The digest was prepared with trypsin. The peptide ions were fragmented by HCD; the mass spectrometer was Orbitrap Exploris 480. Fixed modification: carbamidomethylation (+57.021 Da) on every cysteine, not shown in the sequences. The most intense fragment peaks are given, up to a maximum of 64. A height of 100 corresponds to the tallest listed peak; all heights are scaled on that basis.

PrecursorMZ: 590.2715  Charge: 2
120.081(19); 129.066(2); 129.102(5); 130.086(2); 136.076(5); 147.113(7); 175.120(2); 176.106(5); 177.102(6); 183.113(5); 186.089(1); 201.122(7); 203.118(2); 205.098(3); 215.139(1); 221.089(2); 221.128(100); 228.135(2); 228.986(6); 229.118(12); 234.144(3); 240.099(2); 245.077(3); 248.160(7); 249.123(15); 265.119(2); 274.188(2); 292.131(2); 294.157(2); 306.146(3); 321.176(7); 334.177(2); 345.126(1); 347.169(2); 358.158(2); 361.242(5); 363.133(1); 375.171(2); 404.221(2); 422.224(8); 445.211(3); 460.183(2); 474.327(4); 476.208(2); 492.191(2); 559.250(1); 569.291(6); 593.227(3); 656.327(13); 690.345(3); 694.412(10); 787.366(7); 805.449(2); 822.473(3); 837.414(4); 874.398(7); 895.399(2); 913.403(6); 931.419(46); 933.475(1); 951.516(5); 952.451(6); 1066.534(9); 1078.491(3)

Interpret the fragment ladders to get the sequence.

The neutral mass is 1178.528 Da for the 2+ precursor at m/z 590.2715.

Stepping through the y ions from the C-terminus, beginning from water plus a proton (19.018):
y1 147.113: +128.095 = K
y2 234.144: +87.031 = S
y3 321.176: +87.032 = S
y4 422.224: +101.048 = T
y5 569.291: +147.067 = F
y6 656.327: +87.036 = S
y7 787.366: +131.039 = M
y8 874.398: +87.032 = S
y9 931.419: +57.021 = G
y10 1078.491: +147.072 = F
MH+ exceeds the last y ion by 101.04, corresponding to T

With a proton (1.007) as the starting point, the b ladder from the N-terminus reads:
b2 249.123: +248.116 = a gap that could be F + T
b3 306.146: +57.023 = G

Spectrum assigned to TFGSMSFTSSK (calc. 1178.528 Da).

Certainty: very high, 99%
Identified fragments: 120.08 (imm F) | 129.10 (y1-H2O+) | 130.09 (y1-NH3+) | 147.11 (y1+) | 177.10 (int(FG-CO)) | 205.10 (int(FG)) | 221.13 (a2+) | 234.14 (y2+) | 249.12 (b2+) | 292.13 (int(FGS)) | 306.15 (b3+) | 321.18 (y3+) | 363.13 (int(GSMS)) | 375.17 (b4-H2O+) | 422.22 (y4+) | 569.29 (y5+) | 656.33 (y6+) | 787.37 (y7+) | 874.40 (y8+) | 913.40 (y9-H2O+) | 931.42 (y9+) | 1078.49 (y10+)